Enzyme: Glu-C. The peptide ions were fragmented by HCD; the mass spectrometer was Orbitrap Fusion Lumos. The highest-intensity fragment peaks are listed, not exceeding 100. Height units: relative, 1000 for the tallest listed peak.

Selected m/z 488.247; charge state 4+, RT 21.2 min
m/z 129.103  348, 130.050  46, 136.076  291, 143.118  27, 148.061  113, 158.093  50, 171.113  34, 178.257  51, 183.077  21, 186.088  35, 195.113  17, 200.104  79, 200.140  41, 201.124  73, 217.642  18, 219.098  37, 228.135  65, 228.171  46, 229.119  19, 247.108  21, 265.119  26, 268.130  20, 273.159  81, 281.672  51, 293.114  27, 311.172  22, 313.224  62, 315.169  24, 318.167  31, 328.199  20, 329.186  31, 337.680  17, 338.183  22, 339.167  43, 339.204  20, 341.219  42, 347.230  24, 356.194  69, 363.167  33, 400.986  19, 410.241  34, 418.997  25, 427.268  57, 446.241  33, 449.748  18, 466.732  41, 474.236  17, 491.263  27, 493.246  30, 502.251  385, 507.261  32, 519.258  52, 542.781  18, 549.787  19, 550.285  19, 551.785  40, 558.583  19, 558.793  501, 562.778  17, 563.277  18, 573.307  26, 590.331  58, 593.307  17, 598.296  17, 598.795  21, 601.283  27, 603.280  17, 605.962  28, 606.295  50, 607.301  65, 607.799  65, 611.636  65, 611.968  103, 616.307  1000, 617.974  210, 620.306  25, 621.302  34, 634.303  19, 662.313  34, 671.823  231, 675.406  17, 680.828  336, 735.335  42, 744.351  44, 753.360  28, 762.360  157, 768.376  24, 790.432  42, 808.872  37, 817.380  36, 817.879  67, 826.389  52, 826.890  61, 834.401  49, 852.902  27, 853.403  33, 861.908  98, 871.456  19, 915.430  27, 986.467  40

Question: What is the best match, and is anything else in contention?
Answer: VKAQYEDIANRSRAEAE (prob. 0.99)

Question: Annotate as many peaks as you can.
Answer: 148.061 (y1); 219.098 (y2); 662.313 (y6); 466.732 (y8++); 502.251 (y9++); 558.793 (y10++); 616.307 (y11++); 680.828 (y12++); 762.360 (y13++); 826.389 (y14++); 861.908 (y15++); 228.171 (b2); 427.268 (b4); 590.331 (b5); 834.401 (b7); 130.050 (y1-H2O); 915.430 (y8-NH3); 986.467 (y9-NH3); 493.246 (y9-H2O++); 549.787 (y10-H2O++); 550.285 (y10-NH3++); 607.301 (y11-H2O++); 607.799 (y11-NH3++); 671.823 (y12-H2O++); 753.360 (y13-H2O++); 817.879 (y14-NH3++); 852.902 (y15-H2O++); 853.403 (y15-NH3++); 410.241 (b4-NH3); 573.307 (b5-NH3); 817.380 (b7-NH3); 158.093 (int. AN-CO); 186.088 (int. AN); 200.104 (int. AQ); 200.140 (int. KA); 201.124 (int. DI-CO); 229.119 (int. DI); 265.119 (int. YE-CO); 293.114 (int. YE); 328.199 (int. KAQ); 363.167 (int. AQY); 491.263 (int. KAQY); 136.076 (immonium Y); 826.890 (y14++ 13C)

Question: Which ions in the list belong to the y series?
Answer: y1, y2, y6, y8, y9, y10, y11, y12, y13, y14 and y15.

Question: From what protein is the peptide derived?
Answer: Keratin, type II cytoskeletal 75 (KRT75, O95678), residues 323 to 339; the same sequence is also encoded elsewhere (other genes: 1).

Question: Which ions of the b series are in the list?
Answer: b2, b4, b5 and b7.

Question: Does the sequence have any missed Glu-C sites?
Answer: Count: 2. Location: after E6 and E15.